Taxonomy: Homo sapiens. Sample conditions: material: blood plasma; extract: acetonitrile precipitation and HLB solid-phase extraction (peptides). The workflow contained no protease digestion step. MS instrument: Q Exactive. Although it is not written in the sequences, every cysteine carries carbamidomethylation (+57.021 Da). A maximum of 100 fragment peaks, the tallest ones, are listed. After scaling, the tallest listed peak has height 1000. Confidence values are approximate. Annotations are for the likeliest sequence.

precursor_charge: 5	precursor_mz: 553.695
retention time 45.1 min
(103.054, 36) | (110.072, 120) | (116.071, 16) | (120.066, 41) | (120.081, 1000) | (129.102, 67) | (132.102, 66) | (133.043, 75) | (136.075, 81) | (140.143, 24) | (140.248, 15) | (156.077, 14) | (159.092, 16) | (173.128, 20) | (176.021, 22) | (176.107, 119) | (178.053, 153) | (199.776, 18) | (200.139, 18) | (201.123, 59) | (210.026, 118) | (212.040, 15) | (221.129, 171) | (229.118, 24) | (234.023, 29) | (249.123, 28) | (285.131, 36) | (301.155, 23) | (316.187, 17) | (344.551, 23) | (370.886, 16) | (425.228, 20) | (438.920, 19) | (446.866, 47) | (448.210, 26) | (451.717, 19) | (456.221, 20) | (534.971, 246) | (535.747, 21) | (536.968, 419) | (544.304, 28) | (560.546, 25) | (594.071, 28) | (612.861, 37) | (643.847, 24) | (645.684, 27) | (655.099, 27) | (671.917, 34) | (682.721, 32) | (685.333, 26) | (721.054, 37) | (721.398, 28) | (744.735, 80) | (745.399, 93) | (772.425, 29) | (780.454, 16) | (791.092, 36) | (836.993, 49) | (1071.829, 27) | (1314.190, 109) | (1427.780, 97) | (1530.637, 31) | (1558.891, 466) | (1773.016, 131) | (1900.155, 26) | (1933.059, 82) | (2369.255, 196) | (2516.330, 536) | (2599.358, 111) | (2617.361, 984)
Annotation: 132.102 y1, 671.917 y11++, 1558.891 y13, 1773.016 y15, 1933.059 y16, 682.721 y17+++, 721.054 y18+++, 744.735 y19+++, 2369.255 y20, 2516.330 y21, 2617.361 y22, 249.123 b2, 2599.358 y22-H2O, 221.129 a2, 173.128 internal-LS-CO, 201.123 internal-LS, 229.118 internal-DI, 110.072 Imm-H, 120.081 Imm-F, 133.043 Imm-C(cam)
Peptide call: FTFHADICTLSEKERQIKKQTAL - 99%
Monoisotopic mass: 2763.4378 Da
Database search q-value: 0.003
Protein: Albumin (ALB, P02768)
Organism: Homo sapiens
Measured neutral mass: 2763.439 Da
Order not fixed by the main ion series: T9-L10, S11-E12, K13-A22